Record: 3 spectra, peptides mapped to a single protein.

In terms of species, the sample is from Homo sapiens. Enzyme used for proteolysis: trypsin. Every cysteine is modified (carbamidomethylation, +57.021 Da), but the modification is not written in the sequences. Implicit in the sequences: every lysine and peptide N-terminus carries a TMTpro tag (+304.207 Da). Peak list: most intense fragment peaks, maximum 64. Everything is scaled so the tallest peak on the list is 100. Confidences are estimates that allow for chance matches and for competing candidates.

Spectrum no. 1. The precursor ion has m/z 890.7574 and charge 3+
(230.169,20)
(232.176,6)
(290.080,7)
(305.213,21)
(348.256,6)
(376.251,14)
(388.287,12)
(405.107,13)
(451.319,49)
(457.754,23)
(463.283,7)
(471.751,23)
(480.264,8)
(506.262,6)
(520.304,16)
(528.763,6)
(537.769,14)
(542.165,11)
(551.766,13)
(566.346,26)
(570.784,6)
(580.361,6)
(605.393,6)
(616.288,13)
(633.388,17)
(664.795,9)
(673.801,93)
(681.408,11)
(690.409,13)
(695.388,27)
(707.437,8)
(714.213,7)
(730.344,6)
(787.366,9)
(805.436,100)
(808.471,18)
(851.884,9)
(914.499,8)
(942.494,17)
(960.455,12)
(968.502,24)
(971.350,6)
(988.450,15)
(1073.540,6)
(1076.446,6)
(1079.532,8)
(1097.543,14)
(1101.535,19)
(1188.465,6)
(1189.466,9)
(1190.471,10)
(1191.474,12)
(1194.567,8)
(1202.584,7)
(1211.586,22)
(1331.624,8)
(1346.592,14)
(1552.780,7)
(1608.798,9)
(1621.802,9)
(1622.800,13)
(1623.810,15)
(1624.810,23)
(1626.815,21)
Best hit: ASGLGDHCEDINECLEDK (high, 99%)
Peak labels: 805.436 b6, 673.801 b10++, 451.319 y1, 695.388 y3, 566.346 y2, 968.502 y5, 471.751 b7++, 1211.586 y7, 305.213 tag ion, 808.471 y4, 942.494 b7, 633.388 b4, 520.304 b3, 988.450 b15++, 376.251 b1, 1097.543 y6, 1346.592 b10, 616.288 b9++, 690.409 b5, 551.766 b8++, 405.107 int(CED), 542.165 int(DHCE), 787.366 b12++, 664.795 b10-H2O++, 851.884 b13++, 1194.567 y7-NH3, 1079.532 y6-H2O, 914.499 a7, 463.283 b2, 290.080 int(CE), 605.393 a4, 348.256 a1, 730.344 b11++

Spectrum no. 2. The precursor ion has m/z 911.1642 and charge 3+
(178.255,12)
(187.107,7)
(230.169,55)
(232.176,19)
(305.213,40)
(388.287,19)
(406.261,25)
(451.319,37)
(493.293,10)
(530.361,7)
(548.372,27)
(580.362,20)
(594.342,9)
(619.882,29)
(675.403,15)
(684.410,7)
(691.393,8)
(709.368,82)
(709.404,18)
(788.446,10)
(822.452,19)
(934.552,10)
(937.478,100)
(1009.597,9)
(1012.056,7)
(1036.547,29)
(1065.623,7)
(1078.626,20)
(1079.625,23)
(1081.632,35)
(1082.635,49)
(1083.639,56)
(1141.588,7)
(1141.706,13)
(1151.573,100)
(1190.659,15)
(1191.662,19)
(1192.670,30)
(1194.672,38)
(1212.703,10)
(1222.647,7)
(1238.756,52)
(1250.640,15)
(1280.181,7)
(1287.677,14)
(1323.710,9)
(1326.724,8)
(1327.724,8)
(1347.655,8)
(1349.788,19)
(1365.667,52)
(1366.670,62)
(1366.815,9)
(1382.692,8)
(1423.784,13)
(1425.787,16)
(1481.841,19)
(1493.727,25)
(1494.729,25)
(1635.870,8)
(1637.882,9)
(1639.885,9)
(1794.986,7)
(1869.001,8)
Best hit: TSTDLDVDVDQPKEEK (high, 99%)
Peak labels: 937.478 b6, 1151.573 b8, 709.368 b4, 1366.670 b10 M+1, 1365.667 b10, 1238.756 y5, 305.213 tag ion, 451.319 y1, 1036.547 b7, 619.882 y5++, 1494.729 b11 M+1, 406.261 b1, 1493.727 b11, 580.362 y2, 1481.841 y7, 1349.788 y6-NH3, 822.452 b5, 709.404 y3, 675.403 y6-NH3++, 1250.640 b9, 1141.706 y4, 493.293 b2, 788.446 int(PKEE), 594.342 b3, 1366.815 y6, 691.393 y3-H2O, 1347.655 b10-H2O, 1222.647 a9, 530.361 int(PK)

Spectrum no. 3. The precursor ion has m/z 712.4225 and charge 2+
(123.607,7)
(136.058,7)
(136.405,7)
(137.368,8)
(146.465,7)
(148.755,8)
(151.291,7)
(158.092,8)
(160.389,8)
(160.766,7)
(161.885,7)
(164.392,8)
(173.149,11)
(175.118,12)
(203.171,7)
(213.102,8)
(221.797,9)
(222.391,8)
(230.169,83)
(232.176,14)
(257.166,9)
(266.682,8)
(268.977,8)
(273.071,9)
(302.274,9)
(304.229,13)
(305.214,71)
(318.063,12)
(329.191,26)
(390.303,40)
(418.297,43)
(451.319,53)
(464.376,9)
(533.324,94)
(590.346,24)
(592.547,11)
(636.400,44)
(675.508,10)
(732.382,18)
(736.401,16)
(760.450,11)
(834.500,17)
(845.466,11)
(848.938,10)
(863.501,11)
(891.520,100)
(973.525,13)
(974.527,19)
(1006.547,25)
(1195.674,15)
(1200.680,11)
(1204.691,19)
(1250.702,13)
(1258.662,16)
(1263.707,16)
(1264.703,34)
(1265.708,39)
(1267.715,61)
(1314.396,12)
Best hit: IDGPTGQK (high, 99%)
Peak labels: 891.520 y6, 533.324 b2, 305.214 tag ion, 451.319 y1, 636.400 y3, 418.297 b1, 390.303 a1, 1006.547 y7, 590.346 b3, 834.500 y5, 973.525 b7, 845.466 b6

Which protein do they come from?
Latent-transforming growth factor beta-binding protein 1 (LTBP1, Q14766).